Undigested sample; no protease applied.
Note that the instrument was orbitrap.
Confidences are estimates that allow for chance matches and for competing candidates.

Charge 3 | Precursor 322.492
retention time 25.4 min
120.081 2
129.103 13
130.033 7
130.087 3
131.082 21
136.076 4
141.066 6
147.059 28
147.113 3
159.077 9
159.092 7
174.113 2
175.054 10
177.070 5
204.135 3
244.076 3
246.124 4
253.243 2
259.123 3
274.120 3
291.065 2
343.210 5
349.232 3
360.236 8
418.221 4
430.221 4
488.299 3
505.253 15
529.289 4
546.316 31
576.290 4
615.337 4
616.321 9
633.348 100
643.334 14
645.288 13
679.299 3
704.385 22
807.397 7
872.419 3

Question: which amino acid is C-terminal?
Lysine (K)

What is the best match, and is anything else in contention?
{"GTCASWRGK": "high"}

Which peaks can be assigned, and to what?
{"129.103": "y1-H2O", "130.087": "y1-NH3", "131.082": "a2", "141.066": "b2-H2O", "147.059": "internal CA-CO", "147.113": "y1", "159.077": "b2", "159.092": "W immonium", "175.054": "internal CA", "204.135": "y2", "244.076": "b3-H2O", "246.124": "internal SW-CO", "274.120": "internal SW", "343.210": "y3-NH3", "360.236": "y3", "430.221": "internal SWR", "529.289": "y4-NH3", "546.316": "y4", "615.337": "y5-H2O", "616.321": "y5-NH3", "633.348": "y5", "704.385": "y6", "807.397": "y7"}

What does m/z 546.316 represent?
Assignment for m/z 546.316: y4, i.e. the last 4 residues (WRGK), charge 1+.

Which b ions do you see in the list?
b2.

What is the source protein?
Thioredoxin-interacting protein (TXNIP, Q9H3M7), residues 245 to 253.